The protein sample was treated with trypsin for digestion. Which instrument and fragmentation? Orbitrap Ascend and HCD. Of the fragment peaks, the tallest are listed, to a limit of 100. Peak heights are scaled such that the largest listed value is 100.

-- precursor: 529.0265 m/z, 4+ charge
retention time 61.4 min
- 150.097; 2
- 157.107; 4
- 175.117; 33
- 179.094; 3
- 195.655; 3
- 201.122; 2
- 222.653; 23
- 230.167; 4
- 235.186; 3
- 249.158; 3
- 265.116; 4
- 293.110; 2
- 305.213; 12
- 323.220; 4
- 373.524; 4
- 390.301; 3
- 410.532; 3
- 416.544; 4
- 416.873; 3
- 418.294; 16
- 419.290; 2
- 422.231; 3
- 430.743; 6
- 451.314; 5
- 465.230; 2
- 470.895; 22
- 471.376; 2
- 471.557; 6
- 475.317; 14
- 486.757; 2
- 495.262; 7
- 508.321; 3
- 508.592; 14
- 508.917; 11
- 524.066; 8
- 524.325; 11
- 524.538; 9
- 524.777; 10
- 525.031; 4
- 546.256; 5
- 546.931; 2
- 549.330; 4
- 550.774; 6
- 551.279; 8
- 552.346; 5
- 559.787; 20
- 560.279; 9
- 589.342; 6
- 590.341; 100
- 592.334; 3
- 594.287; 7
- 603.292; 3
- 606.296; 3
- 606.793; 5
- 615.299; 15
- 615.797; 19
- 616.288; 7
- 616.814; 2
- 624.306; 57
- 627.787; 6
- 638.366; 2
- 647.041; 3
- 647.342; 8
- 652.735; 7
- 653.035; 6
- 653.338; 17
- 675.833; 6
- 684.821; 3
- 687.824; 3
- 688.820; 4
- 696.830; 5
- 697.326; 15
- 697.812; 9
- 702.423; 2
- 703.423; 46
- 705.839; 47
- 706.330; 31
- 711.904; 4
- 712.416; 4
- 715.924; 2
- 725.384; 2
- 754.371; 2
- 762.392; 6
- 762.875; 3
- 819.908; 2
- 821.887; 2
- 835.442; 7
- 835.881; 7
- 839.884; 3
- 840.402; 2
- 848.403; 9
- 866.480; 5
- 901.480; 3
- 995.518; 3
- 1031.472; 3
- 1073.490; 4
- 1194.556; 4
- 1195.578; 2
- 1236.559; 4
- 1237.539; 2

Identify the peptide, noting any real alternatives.
[TMTpro]-LGDLYEEEMRELRR (0.99)

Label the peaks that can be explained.
157.107 (y1-H2O) | 175.117 (y1) | 222.653 (y3^2) | 265.116 (int. YE-CO) | 293.110 (int. YE) | 305.213 (tag ion) | 373.524 (y8^3) | 390.301 (a1) | 416.544 (y9^3) | 418.294 (b1) | 422.231 (y6-NH3^2) | 430.743 (y6^2) | 470.895 (y10^3) | 475.317 (b2) | 486.757 (y7-NH3^2) | 495.262 (y7^2) | 508.592 (y11^3) | 524.777 (precursor-NH3^4) | 525.031 (precursor-NH3^4+i) | 546.931 (y12^3) | 550.774 (y8-H2O^2) | 551.279 (y8-NH3^2) | 559.787 (y8^2) | 590.341 (b3) | 615.299 (y9-H2O^2) | 615.797 (y9-NH3^2) | 624.306 (y9^2) | 696.830 (y10-H2O^2) | 697.326 (y10-NH3^2) | 703.423 (b4) | 705.839 (y10^2) | 712.416 (y5-NH3) | 839.884 (y13-NH3^2) | 848.403 (y13^2) | 866.480 (b5) | 995.518 (b6)

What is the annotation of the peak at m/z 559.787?
m/z 559.787 is identified as y8^2, representing the last 8 residues (EEMRELRR), charge 2+.